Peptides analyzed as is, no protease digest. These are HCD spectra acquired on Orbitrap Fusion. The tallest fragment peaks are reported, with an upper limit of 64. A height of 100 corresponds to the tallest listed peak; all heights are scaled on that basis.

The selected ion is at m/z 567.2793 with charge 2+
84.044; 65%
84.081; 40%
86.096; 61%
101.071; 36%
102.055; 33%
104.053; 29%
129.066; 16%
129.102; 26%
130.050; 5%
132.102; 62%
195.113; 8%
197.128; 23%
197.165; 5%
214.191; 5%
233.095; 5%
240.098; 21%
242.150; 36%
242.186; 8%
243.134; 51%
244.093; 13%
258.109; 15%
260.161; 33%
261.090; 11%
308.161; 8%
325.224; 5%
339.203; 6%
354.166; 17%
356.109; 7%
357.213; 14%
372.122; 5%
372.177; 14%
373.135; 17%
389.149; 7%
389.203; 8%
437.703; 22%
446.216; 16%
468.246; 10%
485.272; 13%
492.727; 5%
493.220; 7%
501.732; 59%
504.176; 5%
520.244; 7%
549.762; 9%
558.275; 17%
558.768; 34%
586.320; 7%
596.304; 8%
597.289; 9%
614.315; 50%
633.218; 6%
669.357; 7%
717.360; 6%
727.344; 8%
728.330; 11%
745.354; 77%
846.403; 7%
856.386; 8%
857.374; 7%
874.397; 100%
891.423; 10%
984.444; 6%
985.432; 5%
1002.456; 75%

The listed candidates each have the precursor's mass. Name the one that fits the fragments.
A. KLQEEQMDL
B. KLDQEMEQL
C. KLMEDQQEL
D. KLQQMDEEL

Best fit: B

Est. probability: 0.99
Interpreted peaks:
132.102	y1
260.161	y2
389.203	y3
520.244	y4
242.186	b2
357.213	b3
485.272	b4
614.315	b5
745.354	b6
874.397	b7
437.703	b7^2
1002.456	b8
501.732	b8^2
242.150	y2-H2O
243.134	y2-NH3
372.177	y3-NH3
339.203	b3-H2O
468.246	b4-NH3
596.304	b5-H2O
597.289	b5-NH3
727.344	b6-H2O
728.330	b6-NH3
856.386	b7-H2O
857.374	b7-NH3
984.444	b8-H2O
985.432	b8-NH3
492.727	b8-H2O^2
493.220	b8-NH3^2
214.191	a2
586.320	a5
717.360	a6
846.403	a7
558.275	parent-H2O^2
558.768	parent-NH3^2
233.095	int EM-CO
240.098	int QE-H2O
244.093	int DQ
258.109	int QE
261.090	int EM
373.135	int DQE
389.149	int QEM
504.176	int DQEM
84.044	imm(E-H2O)
84.081	imm(K-NH3)
86.096	imm(L/I)
101.071	imm(Q)
102.055	imm(E)
104.053	imm(M)